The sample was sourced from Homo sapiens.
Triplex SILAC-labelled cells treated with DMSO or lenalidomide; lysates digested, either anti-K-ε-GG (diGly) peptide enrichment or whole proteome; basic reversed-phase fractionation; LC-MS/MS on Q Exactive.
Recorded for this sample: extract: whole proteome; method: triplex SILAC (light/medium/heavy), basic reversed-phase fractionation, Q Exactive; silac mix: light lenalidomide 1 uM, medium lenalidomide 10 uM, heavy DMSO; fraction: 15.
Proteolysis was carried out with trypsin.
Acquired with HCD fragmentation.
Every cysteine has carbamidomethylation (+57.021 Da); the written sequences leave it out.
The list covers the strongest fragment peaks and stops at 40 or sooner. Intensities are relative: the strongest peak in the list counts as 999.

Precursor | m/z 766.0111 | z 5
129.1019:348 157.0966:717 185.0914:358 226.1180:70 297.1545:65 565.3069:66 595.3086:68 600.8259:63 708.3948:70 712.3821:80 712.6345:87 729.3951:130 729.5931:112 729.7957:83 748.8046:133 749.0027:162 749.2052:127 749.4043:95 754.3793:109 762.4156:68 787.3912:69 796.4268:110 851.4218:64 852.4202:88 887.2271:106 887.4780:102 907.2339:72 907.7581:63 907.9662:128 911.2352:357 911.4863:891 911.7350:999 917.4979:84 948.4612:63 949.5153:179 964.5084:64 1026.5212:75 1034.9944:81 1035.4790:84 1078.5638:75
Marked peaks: 754.3793 [y8]; 948.4612 [y10]; 595.3086 [y12^2]; 787.3912 [y15^2]; 851.4218 [y16^2]; 907.9662 [y17^2]; 964.5084 [y18^2]; 1078.5638 [y20^2]; 949.5153 [y27^3]; 185.0914 [b2]; 852.4202 [b11]; 157.0966 [a2]; 762.4156 [precursor-18^5]; 226.1180 [int PGA]; 297.1545 [int PGAA]
Suggested sequence: SPPGAAASAAAKPPPLSAKDILLQQQQQLGHGGPEAAPR, probability 90%
Modifications: none | Formula: C167H273N51O52 | Intensity explained: 32% | Protein: Interferon regulatory factor 2-binding protein 2 (IRF2BP2, Q7Z5L9) | Protein positions: 71-109 | Measured neutral mass: 3825.019 Da | Residues whose order the peaks leave open: S1-P2, P3-A11, P13-K19, D20-I21, Q28-L29, G30-H31, G32-R39